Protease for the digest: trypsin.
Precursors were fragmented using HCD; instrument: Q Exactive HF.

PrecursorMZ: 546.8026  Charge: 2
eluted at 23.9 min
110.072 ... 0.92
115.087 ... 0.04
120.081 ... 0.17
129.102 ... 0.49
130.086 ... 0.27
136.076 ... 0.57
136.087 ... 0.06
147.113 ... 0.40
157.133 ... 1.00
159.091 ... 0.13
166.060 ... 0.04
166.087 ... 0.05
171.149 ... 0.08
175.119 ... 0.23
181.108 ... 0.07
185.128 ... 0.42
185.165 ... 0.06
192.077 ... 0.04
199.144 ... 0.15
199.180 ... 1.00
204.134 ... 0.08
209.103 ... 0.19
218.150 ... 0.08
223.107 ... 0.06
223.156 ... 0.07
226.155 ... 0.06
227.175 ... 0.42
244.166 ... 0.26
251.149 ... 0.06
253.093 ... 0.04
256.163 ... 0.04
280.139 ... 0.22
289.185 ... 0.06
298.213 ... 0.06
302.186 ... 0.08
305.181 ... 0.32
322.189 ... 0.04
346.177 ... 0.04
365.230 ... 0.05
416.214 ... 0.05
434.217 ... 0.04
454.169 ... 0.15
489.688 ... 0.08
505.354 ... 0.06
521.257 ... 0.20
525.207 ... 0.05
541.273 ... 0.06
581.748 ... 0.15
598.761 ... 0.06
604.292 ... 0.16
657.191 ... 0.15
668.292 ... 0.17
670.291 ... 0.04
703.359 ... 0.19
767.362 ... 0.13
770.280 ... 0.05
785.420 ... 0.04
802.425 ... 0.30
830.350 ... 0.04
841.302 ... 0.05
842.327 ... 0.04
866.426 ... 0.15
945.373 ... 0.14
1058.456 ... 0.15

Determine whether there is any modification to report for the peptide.
Yes - oxidation on M5.

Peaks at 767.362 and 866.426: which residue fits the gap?
Delta = 99.064; match: valine (V) (residue mass 99.068).

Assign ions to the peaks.
199.180 (a2), 129.102 (y1-H2O), 227.175 (b2), 147.113 (y1), 305.181 (y3), 802.425 (y8-CH4SO), 130.086 (y1-NH3), 521.257 (y5), 703.359 (y7-CH4SO), 668.292 (y6), 604.292 (y6-CH4SO), 866.426 (y8), 767.362 (y7), 204.134 (y2), 416.214 (y4-H2O), 346.177 (internal VVM[Oxidation])

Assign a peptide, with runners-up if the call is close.
LIVVM[Oxidation]SETGK
Match probability: 99%

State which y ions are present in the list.
y1, y2, y3, y5, y6, y7 and y8.